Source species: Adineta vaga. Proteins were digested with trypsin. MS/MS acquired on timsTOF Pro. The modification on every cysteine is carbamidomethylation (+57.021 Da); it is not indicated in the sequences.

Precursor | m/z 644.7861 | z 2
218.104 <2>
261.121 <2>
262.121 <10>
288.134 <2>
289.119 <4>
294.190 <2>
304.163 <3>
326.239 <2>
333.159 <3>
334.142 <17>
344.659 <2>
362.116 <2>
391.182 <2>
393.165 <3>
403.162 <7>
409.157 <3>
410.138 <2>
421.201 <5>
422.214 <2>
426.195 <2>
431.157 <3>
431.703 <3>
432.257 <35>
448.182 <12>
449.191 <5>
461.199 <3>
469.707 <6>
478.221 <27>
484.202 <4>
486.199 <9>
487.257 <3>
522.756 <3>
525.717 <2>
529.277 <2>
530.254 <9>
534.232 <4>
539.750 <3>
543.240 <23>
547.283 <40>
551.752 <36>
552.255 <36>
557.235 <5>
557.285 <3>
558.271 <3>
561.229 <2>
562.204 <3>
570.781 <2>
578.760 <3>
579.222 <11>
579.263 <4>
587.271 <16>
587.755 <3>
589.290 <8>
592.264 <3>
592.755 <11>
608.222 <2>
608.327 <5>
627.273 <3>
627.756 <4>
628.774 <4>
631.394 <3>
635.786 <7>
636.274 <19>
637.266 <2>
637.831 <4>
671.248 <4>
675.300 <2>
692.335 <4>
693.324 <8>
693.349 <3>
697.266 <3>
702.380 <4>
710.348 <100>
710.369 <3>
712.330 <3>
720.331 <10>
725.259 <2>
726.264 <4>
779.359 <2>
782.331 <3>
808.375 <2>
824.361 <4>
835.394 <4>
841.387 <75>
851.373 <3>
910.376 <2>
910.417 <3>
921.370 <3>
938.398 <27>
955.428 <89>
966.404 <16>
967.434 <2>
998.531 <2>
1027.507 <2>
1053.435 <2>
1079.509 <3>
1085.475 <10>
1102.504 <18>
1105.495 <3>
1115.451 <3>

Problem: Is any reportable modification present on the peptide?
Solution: No, there is none to report.

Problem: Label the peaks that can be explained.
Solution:
304.163	y2 +ER
432.257	y3 +K
547.283	y4 +D
710.348	y5 +Y
841.387	y6 +M
421.201	y6^2
955.428	y7 +N
478.221	y7^2
1102.504	y8 +F
551.752	y8^2
587.271	y9^2 +A
334.142	b3 +DAF
448.182	b4 +N
579.222	b5 +M
529.277	y4-18
530.254	y4-17
692.335	y5-18
693.324	y5-17
824.361	y6-17
938.398	y7-17
469.707	y7-17^2
1085.475	y8-17
543.240	y8-17^2
578.760	y9-17^2
431.157	b4-17
562.204	b5-17
725.259	b6-17
484.202	b8-18^2
635.786	precursor-18^2
636.274	precursor-17^2
262.121	int FN
333.159	int AFN
409.157	int NMY
410.138	int MYD
552.255	y8^2 isotope

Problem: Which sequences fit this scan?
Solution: DAFNMYDKER 0.99

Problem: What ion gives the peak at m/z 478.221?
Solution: m/z 478.221, ion y7^2, the last 7 residues (NMYDKER), charge 2+.

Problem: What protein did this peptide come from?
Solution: EF-hand domain-containing protein (EDS130_LOCUS4425, A0A814YWA0, Adineta ricciae), residues 20 to 29 (not unique: other genes encoding it, 1).

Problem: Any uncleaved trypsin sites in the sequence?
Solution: No cut occurred after K8, so the count is 1.

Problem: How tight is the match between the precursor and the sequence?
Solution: The theoretical value, m/z 644.7850, yields a relative error of +1.8 ppm.